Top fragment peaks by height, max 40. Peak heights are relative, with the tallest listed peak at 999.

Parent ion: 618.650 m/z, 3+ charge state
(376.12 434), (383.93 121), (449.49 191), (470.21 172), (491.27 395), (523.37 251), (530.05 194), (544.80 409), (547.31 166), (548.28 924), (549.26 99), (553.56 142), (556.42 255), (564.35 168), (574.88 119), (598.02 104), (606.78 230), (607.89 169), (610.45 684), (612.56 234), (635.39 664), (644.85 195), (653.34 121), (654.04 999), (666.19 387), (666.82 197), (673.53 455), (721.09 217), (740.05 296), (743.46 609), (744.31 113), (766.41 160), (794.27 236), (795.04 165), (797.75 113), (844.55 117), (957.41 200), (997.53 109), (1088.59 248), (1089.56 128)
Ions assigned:
376.12: y1
383.93: y5(2+)
449.49: y6(2+)
470.21: b8-18(2+)
491.27: y2
544.80: b9(2+)
548.28: y3
549.26: y3 iso1
556.42: y8(2+)
610.45: b10(2+)
635.39: y4
644.85: b11-18(2+)
654.04: b11(2+)
673.53: b12-18(2+)
740.05: b13(2+)
766.41: y5
844.55: b7
957.41: b8
1088.59: b9
1089.56: b9 iso1
First choice: LQQELMTLMMSGDK(+229.16), probability 0.99
Explained intensity: 64% | Measured neutral mass: 1852.928 Da

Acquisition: The sample was prepared from Homo sapiens. Sample conditions: material: cell line lysate. Protein cleavage by trypsin. Spectra were acquired by CID fragmentation; the instrument was Orbitrap Fusion. Fragment m/z values are accurate only to about 0.5.